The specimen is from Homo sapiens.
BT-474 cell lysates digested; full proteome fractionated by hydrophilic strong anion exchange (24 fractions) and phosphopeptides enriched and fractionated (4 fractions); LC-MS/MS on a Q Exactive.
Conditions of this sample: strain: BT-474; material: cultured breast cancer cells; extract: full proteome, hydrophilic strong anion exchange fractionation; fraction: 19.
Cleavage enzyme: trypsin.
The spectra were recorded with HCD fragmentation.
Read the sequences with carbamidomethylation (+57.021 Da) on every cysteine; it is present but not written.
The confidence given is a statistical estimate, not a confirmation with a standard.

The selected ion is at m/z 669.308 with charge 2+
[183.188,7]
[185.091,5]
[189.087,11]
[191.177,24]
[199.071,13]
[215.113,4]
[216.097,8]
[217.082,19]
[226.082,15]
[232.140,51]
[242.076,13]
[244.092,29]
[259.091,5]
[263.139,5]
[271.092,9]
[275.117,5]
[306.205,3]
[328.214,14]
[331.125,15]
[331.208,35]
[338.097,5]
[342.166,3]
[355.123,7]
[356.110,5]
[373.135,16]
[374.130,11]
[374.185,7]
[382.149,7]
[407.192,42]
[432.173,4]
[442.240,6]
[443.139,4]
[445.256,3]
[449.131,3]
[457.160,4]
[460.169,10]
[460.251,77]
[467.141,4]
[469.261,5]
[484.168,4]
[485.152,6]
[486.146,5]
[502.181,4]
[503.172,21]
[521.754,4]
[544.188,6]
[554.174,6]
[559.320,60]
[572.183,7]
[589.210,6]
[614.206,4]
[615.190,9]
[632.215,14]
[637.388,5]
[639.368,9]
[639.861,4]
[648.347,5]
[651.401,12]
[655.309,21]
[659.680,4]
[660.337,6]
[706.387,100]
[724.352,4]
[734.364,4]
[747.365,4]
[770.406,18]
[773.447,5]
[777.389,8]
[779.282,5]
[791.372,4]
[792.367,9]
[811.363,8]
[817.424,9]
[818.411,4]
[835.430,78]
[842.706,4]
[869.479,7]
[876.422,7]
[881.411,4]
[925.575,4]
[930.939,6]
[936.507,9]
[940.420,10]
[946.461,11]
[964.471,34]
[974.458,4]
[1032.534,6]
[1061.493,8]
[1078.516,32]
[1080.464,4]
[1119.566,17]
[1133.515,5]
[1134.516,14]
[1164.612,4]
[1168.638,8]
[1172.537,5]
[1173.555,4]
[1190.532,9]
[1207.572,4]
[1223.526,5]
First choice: (+43.01)-SENEEFVEVGR
Est. probability: 0.90
Formula: C55H84N16O23
Share of listed intensity explained: 56%
Bond coverage: 8 of 10
From protein: cAMP-dependent protein kinase type I-alpha regulatory subunit (PRKAR1A, P10644)
Location: 307-317
Species: Homo sapiens
Precursor neutral mass: 1336.601 Da
Stretches of unproven order: S1-E2, G10-R11
Matched peaks: 215.11: y2-17 | 216.10: int(EN-28) | 226.08: int(EN-18) | 232.14: y2 | 242.08: b2-18 | 244.09: int(EN) | 259.09: int(EE) | 331.21: y3 | 355.12: int(ENE-18) | 373.14: int(ENE) | 374.13: b3 | 442.24: y4-18 | 460.25: y4 | 486.15: b4-17 | 502.18: int(ENEE) | 503.17: b4 | 559.32: y5 | 614.21: b5-18 | 615.19: b5-17 | 632.22: b5 | 706.39: y6 | 779.28: b6 | 817.42: y7-18 | 818.41: y7-17 | 835.43: y7 | 946.46: y8-18 | 964.47: y8 | 1061.49: y9-17 | 1078.52: y9 | 1190.53: y10-17